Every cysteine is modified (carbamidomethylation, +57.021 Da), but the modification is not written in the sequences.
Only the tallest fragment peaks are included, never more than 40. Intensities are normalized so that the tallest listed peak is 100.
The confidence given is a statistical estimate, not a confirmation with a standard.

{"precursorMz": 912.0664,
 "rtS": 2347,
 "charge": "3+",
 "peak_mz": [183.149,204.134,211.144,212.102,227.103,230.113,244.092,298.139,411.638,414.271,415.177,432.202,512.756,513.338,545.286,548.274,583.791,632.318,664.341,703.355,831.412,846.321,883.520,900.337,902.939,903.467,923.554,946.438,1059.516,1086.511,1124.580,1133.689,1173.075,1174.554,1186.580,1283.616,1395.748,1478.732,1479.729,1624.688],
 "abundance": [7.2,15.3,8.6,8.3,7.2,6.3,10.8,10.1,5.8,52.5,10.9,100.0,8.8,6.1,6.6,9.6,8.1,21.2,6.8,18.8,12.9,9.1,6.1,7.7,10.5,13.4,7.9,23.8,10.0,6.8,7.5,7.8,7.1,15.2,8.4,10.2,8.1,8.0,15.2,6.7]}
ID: SSQDNANEANESLEADLDQASIPCR, probability 90%
Modified residues: only the fixed ones
Molecular formula: C107H172N34O48S
Precursor mass error: -0.4 ppm
Intensity explained: 49%
From protein: Uncharacterized protein (CTHT_0017340, G0S2I4)
Protein positions: 156-180
Measured neutral mass: 2733.177 Da
What each peak is: y(3) 432.202, y(8) 946.438, y(5) 632.318, y(6) 703.355, y(10) 1174.554, y(7) 831.412, y(3)-NH3 415.177, int QD 244.092, y(9) 1059.516, b(8) 846.321, int IP 211.144, b(9)-NH3 900.337, int IP-CO 183.149, y(4) 545.286

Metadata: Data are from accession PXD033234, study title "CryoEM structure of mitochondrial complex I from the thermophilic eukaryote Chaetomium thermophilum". Sample: Thermochaetoides thermophila. Conditions of this sample: material: purified mitochondrial complex I. Digestion: trypsin. The peptide ions were fragmented by HCD; the mass spectrometer was Orbitrap Fusion Lumos.